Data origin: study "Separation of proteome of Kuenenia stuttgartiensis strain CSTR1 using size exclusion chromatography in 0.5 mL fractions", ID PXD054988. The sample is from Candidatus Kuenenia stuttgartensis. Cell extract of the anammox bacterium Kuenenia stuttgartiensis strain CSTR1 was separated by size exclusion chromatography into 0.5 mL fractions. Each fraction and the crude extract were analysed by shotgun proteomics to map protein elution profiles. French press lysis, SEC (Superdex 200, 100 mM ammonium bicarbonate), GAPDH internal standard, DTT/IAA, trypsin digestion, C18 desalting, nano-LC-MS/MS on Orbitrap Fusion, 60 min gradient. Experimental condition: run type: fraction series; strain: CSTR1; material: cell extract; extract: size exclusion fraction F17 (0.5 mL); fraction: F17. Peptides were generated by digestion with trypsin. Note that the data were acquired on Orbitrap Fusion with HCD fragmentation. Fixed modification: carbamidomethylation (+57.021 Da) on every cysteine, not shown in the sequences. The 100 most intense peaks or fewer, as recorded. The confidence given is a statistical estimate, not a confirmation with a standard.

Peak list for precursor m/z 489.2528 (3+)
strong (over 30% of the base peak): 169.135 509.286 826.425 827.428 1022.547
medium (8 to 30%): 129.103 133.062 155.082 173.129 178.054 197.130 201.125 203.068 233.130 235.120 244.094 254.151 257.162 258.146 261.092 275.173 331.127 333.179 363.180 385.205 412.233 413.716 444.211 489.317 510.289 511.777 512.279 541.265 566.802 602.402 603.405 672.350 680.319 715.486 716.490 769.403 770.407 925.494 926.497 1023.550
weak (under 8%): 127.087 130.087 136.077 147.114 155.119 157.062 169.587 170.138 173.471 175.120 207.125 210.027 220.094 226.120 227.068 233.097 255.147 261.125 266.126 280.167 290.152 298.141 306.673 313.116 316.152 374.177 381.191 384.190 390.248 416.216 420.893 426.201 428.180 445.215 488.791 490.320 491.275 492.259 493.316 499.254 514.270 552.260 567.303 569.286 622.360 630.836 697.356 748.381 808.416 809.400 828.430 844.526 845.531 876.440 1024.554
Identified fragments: y1 +K (147.114); y2 +Q (275.173); y3 +H (412.233); y4 +P (509.286); y4(2+) (255.147); y5 +Y (672.350); y6 +P (769.403); y6(2+) (385.205); y7 +G (826.425); y7(2+) (413.716); y8 +V (925.494); y9 +P (1022.547); y9(2+) (511.777); b2 +LS (201.125); b3 +D (316.152); b4 +Q (444.211); b5 +P (541.265); b7 +VG (697.356); y1-H2O (129.103); y1-NH3 (130.087); y2-H2O (257.162); y2-NH3 (258.146); y4-H2O (491.275); y4-NH3 (492.259); y7-NH3 (809.400); b3-H2O (298.141); b4-H2O (426.201); a2 (173.129); a4 (416.216); internal-GP-CO (127.087); internal-GP (155.082); internal-PV-CO (169.135); internal-PV (197.130); internal-SD (203.068); internal-PH-CO (207.125); internal-QP (226.120); internal-PY-CO (233.130); internal-PH (235.120); internal-DQ (244.094); internal-PVG (254.151); internal-PY (261.125); internal-HQ (266.126); internal-SDQ-H2O (313.116); internal-SDQ (331.127); internal-PHQ (363.180); internal-SDQP (428.180); internal-PVGPY (514.270); Y immonium (136.077); internal-PV-CO isotope (170.138); b4 isotope (445.215); y4 isotope (510.289); y9(2+) isotope (512.279); y6 isotope (770.407); y7 isotope (827.428); y7 2nd isotope (828.430); y8 isotope (926.497); y9 isotope (1023.550); y9 2nd isotope (1024.554)
Hits:
1. LSDQPVGPYPHQK (99%)
Precursor mass error: +0.3 ppm | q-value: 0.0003 | Protein match: Hydrazine synthase subunit alpha (kuste2861, Q1Q0T2) | Neutral mass: 1464.737 Da